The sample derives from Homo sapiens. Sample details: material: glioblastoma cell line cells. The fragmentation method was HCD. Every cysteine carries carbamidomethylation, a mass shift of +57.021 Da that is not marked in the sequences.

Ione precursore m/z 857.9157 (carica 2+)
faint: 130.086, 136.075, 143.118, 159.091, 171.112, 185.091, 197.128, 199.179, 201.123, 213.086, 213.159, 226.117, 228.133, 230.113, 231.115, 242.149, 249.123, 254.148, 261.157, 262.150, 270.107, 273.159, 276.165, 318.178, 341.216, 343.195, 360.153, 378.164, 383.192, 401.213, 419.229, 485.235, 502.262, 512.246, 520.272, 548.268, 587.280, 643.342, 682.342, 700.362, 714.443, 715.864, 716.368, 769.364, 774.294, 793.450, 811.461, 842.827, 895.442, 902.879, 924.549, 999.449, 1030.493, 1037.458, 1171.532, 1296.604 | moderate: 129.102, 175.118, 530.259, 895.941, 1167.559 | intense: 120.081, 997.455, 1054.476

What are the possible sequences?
{"GLFTEIGPMSCFISR": "secure"}

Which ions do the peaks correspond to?
120.08 is immonium F, 143.12 is a2, 171.11 is b2, 175.12 is y1, 201.12 is IS internal, 249.12 is FT internal, 261.16 is LF internal, 262.15 is y2, 318.18 is b3, 360.15 is FTE-H2O internal, 378.16 is FTE internal, 401.21 is b4-H2O, 419.23 is b4, 520.27 is a5, 530.26 is b5-H2O, 548.27 is b5, 643.34 is b6-H2O, 700.36 is b7-H2O, 769.36 is y6, 997.46 is y8, 1037.46 is y9-NH3, 1054.48 is y9, 1167.56 is y10, 1296.60 is y11

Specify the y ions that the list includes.
y1, y2, y6, y8, y9, y10 and y11.

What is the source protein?
DNA-directed RNA polymerase II subunit RPB7 (POLR2G, P62487), residues 96 to 110.